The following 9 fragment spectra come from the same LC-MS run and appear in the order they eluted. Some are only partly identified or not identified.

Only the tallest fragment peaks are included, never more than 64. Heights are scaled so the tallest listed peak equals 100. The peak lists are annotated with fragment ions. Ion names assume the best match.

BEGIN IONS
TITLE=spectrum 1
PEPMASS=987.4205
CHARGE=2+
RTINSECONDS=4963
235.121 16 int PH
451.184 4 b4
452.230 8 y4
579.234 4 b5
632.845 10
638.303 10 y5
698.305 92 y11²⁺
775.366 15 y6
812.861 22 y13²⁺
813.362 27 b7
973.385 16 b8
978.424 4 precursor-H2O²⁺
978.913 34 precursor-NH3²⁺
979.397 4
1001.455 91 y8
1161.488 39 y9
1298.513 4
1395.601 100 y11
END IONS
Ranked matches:
1. FSDTQPHC[Carbamidomethyl]PEHWGGYR (prob. 99%)

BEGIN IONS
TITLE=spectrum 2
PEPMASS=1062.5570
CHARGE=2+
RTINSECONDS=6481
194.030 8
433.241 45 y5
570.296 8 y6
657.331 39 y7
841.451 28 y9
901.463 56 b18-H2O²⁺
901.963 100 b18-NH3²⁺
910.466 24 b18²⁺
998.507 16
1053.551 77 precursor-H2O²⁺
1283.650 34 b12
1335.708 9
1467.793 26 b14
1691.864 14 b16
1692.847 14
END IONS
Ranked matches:
1. RLIEIANETGADAISHGATGK (prob. 90%)

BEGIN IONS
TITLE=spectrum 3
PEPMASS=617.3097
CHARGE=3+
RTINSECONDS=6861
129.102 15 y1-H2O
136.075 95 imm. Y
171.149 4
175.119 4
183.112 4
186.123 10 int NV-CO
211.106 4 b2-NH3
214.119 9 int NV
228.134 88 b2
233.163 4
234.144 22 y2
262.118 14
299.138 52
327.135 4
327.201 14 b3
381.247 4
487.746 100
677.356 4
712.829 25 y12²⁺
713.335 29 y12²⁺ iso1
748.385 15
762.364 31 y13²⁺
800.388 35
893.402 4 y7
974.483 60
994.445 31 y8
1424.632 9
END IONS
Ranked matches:
1. INVVSETITTHEYESK (prob. 65%)
2. INVVSETLTTHEYESK (prob. 20%)
The sequence fits with Ile and with Leu.

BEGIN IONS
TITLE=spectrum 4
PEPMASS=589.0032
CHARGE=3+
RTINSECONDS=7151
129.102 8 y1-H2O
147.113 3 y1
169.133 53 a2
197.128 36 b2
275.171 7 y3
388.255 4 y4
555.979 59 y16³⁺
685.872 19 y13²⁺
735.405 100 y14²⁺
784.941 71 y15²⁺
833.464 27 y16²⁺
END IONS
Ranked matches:
1. VPVVVRLEGNNAELGAK (prob. 90%)

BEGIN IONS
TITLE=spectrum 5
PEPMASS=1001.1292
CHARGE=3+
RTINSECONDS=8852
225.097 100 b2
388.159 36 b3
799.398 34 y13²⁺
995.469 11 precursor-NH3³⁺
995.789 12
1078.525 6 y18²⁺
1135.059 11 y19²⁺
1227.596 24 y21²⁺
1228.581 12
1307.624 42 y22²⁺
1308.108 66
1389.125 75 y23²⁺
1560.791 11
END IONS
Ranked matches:
1. SHYC[Carbamidomethyl]GQLNESLDGQEVTLC[Carbamidomethyl]GWVHRR (prob. 90%)

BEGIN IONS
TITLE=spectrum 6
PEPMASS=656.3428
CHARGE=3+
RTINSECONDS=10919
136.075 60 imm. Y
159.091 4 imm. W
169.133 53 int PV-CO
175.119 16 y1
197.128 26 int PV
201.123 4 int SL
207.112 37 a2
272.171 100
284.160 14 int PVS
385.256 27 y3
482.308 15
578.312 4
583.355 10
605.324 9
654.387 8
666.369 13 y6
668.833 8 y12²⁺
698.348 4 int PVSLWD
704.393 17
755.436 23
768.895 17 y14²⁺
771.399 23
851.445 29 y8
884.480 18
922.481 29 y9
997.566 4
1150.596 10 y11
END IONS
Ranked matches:
1. AYPVSLWDIAGQSGHPLR (prob. 90%)
Probably mixed in: ALRSEVDILTLTATPIPR [z=3] - y2 = 272.171, y4 = 482.308, y5 = 583.355, y6 = 654.387, y7 = 755.436, b7 = 771.399, b8 = 884.480, b9 = 997.566

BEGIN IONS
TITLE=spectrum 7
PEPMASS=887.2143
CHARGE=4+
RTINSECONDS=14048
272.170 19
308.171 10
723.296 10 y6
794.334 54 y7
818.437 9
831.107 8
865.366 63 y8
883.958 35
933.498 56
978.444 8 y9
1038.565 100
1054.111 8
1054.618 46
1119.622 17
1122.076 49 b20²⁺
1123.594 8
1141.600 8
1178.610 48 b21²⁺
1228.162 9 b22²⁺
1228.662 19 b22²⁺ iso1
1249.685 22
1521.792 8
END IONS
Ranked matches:
1. LLNQADRLAQQKGDQFISSELVLLAAMDENSK (prob. 60%)
2. something unlisted (prob. 40%)

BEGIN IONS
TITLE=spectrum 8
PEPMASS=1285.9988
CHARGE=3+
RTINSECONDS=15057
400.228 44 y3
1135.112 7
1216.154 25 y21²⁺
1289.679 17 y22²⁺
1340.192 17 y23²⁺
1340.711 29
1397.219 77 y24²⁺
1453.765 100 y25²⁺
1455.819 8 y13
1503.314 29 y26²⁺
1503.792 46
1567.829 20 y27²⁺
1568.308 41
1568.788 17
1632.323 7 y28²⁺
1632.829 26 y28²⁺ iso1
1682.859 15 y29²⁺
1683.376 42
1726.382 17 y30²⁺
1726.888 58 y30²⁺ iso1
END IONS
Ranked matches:
1. ALGYSTEEVLNTFYTTNVFHISGEKLSLELVPQR (prob. 90%)

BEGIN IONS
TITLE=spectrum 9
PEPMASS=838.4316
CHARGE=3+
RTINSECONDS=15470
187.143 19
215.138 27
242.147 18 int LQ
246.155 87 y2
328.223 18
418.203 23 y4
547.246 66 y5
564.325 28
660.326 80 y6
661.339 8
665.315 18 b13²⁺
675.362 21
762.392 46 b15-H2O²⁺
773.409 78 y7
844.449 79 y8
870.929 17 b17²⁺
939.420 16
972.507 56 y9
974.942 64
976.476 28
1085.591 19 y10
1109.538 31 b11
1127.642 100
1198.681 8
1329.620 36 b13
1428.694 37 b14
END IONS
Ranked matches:
1. AMLGSLDHGQVYGVLQALLEGDAR (prob. 90%)

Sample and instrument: The material is from Pseudomonas putida KT2440. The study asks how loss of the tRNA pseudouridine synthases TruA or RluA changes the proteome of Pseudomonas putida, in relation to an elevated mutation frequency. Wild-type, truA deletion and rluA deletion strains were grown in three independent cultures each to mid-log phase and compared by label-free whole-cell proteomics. Sample conditions: strain: PaW85 (KT2440 isogenic); material: whole cells; genotype: wild type; medium: M9 glucose + casamino acids; time: mid-log phase. Protein cleavage by trypsin. Measured on LTQ Orbitrap XL.